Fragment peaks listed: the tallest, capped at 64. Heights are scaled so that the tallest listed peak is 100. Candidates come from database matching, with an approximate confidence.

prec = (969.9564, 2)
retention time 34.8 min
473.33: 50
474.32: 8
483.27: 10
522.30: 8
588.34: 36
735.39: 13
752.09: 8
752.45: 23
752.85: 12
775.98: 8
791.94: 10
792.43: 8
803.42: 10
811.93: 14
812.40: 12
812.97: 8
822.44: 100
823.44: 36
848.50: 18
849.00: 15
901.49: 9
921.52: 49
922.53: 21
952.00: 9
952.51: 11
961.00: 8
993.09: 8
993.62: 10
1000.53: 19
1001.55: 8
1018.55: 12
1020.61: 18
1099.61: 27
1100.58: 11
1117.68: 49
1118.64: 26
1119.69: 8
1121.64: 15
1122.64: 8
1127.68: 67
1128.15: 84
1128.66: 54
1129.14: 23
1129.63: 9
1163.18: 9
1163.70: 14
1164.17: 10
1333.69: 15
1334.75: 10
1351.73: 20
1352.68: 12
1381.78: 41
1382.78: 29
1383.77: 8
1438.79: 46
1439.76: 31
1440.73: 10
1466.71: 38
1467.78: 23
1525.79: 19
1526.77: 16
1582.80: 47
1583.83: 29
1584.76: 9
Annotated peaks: 473.33 (y4) | 474.32 (y4 isotope) | 483.27 (b6-H2O) | 588.34 (y5) | 735.39 (y6) | 791.94 (y15 2+) | 822.44 (y7) | 823.44 (y7 isotope) | 848.50 (y16 2+) | 901.49 (b10-H2O) | 921.52 (y8) | 922.53 (y8 isotope) | 961.00 (prec-H2O 2+) | 1000.53 (b11-H2O) | 1018.55 (b11) | 1020.61 (y9) | 1099.61 (b12-H2O) | 1117.68 (b12) | 1118.64 (b12 isotope) | 1121.64 (y10) | 1122.64 (y10 isotope) | 1333.69 (b14-H2O) | 1334.75 (b14-H2O isotope) | 1351.73 (b14) | 1352.68 (b14 isotope) | 1381.78 (y12) | 1382.78 (y12 isotope) | 1438.79 (y13) | 1439.76 (y13 isotope) | 1466.71 (b15) | 1467.78 (b15 isotope) | 1525.79 (y14) | 1526.77 (y14 isotope) | 1582.80 (y15) | 1583.83 (y15 isotope)
Rank 1: N[+0.9840]GALGSGPYTVVSFDPNDK
Probability correct: 95%
Formula: C85H127N21O31
Calculated mass: 1937.9007 Da
Intensity explained: 65%
Bonds covered: 12 of 18
Protein: Extracellular solute-binding protein, family 5 (Blon_2012, B7GUD3)
Organism: Bifidobacterium longum
Neutral mass: 1937.898 Da
Stretches of unproven order: N1-A3, P8-Y9, P16-K19

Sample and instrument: Species listed for the study: Bifidobacterium longum subsp. infantis and Bifidobacterium longum subsp. infantis ATCC 15697 = JCM 1222 = DSM 20088. The sample: strain: ATCC 15697 (UMA 272); material: cells; medium: modified MRS with L-cysteine 0.03% only; time: mid-exponential phase. Proteolysis was carried out with trypsin. The instrument in this experiment was Orbitrap Fusion. Fragments were measured at unit resolution, so match them within 0.5 m/z.